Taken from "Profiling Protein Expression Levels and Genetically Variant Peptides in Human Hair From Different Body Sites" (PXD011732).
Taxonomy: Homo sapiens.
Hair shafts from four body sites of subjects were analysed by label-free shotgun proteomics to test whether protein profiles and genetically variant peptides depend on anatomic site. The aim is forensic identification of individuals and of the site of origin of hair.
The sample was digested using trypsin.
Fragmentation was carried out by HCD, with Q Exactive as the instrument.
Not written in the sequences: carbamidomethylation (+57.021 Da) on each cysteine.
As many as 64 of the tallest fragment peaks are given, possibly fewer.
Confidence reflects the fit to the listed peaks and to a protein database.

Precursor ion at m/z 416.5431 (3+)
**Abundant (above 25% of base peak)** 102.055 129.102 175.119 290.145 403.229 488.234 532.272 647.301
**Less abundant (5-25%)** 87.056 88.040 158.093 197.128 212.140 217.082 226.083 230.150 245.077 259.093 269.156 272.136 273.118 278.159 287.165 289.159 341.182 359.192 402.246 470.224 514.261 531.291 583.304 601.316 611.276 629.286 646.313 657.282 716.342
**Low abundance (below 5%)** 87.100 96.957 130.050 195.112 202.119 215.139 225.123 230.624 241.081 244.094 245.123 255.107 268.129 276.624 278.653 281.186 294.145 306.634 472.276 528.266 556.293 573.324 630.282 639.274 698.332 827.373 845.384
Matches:
- TKEEIN(+0.98)ELN(+0.98)R, 0.99
PTMs: deamidation on N6 and deamidation on N9
Chemical formula: C51H86N14O22
Calculated mass: 1246.6041 Da
Precursor error: +2.7 ppm
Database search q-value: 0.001
Neutral mass: 1246.607 Da
Annotated peaks: 175.119: y1, 290.145: y2, 403.229: y3, 202.119: y3^2, 532.272: y4, 647.301: y5, 230.150: b2, 359.192: b3, 488.234: b4, 601.316: b5, 716.342: b6, 845.384: b7, 158.093: y1-NH3, 272.136: y2-H2O, 273.118: y2-NH3, 514.261: y4-H2O, 629.286: y5-H2O, 212.140: b2-H2O, 341.182: b3-H2O, 470.224: b4-H2O, 583.304: b5-H2O, 698.332: b6-H2O, 827.373: b7-H2O, 573.324: a5, 217.082: internal-N(+0.98)E-CO, 241.081: internal-EE-H2O, 245.077: internal-N(+0.98)E, 259.093: internal-EE, 102.055: immonium E